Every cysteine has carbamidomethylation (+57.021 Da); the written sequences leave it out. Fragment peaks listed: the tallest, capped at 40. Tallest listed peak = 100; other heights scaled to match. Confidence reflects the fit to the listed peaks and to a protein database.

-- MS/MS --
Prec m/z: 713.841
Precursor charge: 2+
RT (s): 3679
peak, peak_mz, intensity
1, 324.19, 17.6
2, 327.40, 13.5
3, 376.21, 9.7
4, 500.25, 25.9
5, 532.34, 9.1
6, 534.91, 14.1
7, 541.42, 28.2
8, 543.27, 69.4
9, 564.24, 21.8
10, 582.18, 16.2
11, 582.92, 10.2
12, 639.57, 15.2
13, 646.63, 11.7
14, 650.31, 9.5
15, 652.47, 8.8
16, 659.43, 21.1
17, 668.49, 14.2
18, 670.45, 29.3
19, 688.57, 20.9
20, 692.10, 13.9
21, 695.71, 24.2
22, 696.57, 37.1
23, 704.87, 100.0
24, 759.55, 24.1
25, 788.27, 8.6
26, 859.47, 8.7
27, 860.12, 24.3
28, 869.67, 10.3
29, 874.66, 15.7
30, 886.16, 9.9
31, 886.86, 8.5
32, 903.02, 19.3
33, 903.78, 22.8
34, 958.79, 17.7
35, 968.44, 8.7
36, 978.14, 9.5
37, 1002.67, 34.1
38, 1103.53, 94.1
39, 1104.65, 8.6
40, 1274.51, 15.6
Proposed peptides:
- YCTQDAFFQIK(+6), very high, 99%
Mods: a heavy SILAC label on K11
Chemical formula: C59[13C]6H93N15O19S
Calculated monoisotopic mass: 1425.6694 Da
Matched intensity: 44%
Precursor neutral mass: 1425.667 Da
Annotated peaks:
- b_2, 324.19
- y_3-H2O, 376.21
- y_4, 541.42
- b_5-H2O, 650.31
- b_5, 668.49
- y_5, 688.57
- prec-H2O^2+, 704.87
- y_6, 759.55
- y_7, 874.66
- y_8, 1002.67
- y_9, 1103.53
- y_9 iso1, 1104.65
- b_10, 1274.51

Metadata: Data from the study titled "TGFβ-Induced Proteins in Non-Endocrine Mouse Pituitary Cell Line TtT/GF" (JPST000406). Sample from Mus musculus. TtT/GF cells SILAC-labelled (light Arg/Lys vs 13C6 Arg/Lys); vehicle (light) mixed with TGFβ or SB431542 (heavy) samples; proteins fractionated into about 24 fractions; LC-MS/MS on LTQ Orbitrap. Protease: trypsin. Mass spectrometer: LTQ Orbitrap. MS2 resolution: low (0.5 m/z tolerance).